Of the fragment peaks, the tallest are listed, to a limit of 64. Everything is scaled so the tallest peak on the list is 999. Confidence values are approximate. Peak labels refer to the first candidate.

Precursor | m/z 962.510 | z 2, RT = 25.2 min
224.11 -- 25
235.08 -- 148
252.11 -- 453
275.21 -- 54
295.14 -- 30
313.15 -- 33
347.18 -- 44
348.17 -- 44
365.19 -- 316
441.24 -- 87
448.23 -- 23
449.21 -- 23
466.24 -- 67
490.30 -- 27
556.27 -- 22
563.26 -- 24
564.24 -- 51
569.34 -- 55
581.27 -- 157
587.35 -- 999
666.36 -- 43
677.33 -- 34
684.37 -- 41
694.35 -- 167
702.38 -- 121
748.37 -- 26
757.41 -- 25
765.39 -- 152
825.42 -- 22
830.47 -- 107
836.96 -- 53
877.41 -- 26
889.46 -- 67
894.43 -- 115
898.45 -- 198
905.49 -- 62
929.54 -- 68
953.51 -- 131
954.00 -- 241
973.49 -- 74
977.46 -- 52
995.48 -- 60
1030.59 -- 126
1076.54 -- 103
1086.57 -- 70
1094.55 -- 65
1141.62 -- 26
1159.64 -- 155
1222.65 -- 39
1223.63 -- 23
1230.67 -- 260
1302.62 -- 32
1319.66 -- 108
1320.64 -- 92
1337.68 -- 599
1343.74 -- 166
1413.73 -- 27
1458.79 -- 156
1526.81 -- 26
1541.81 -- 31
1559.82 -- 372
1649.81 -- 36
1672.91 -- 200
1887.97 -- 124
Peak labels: [(224.11, "a(2)"), (235.08, "b(2)-17"), (252.11, "b(2)"), (275.21, "y(2)"), (295.14, "int(PSQ-18)"), (313.15, "int(PSQ)"), (347.18, "b(3)-18"), (348.17, "b(3)-17"), (365.19, "b(3)"), (441.24, "int(PSQK)"), (448.23, "b(4)-18"), (449.21, "b(4)-17"), (466.24, "b(4)"), (490.30, "y(4)"), (563.26, "b(5)-18"), (564.24, "b(5)-17"), (569.34, "y(5)-18"), (581.27, "b(5)"), (587.35, "y(5)"), (666.36, "a(6)"), (677.33, "b(6)-17"), (684.37, "y(6)-18"), (694.35, "b(6)"), (702.38, "y(6)"), (748.37, "b(7)-17"), (765.39, "b(7)"), (825.42, "b(15)^2"), (830.47, "y(7)"), (836.96, "y(15)^2"), (877.41, "b(8)-17"), (889.46, "b(16)^2"), (894.43, "b(8)"), (905.49, "y(16)^2"), (929.54, "y(8)"), (953.51, "precursor-18^2"), (954.00, "precursor-17^2"), (977.46, "b(9)-18"), (995.48, "b(9)"), (1030.59, "y(9)"), (1076.54, "b(10)-18"), (1094.55, "b(10)"), (1141.62, "y(10)-18"), (1159.64, "y(10)"), (1222.65, "b(11)"), (1230.67, "y(11)"), (1319.66, "b(12)-18"), (1320.64, "b(12)-17"), (1337.68, "b(12)"), (1343.74, "y(12)"), (1458.79, "y(13)"), (1541.81, "y(14)-18"), (1559.82, "y(14)"), (1649.81, "b(15)"), (1672.91, "y(15)")]
Possible peptides:
* NHLTDLAETVKDPSQKK, 0.99
Mods: none; Molecular formula: C82H138N24O29; Theoretical neutral mass: 1923.0062 Da; Intensity explained: 92%; Bond coverage: 15 of 16; Protein: UTP--glucose-1-phosphate uridylyltransferase (SMACR_04810, A0A8S8ZWD4); Taxon: Sordaria macrospora; Neutral mass: 1923.005 Da; Order not fixed by the main ion series: S14-Q15

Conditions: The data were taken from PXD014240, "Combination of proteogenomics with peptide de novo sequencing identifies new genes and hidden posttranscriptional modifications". The material is from Sordaria macrospora. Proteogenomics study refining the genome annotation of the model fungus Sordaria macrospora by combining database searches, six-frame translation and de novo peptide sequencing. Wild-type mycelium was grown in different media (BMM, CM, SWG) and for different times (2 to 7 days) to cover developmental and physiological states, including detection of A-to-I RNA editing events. Recorded for this sample: strain: R19027 (wild type); genotype: wild type; genome: PRJNA391581; material: mycelium; time: 7 days; medium: BMM liquid medium; method: trypsin digestion, pH 8. Digestion protease: trypsin.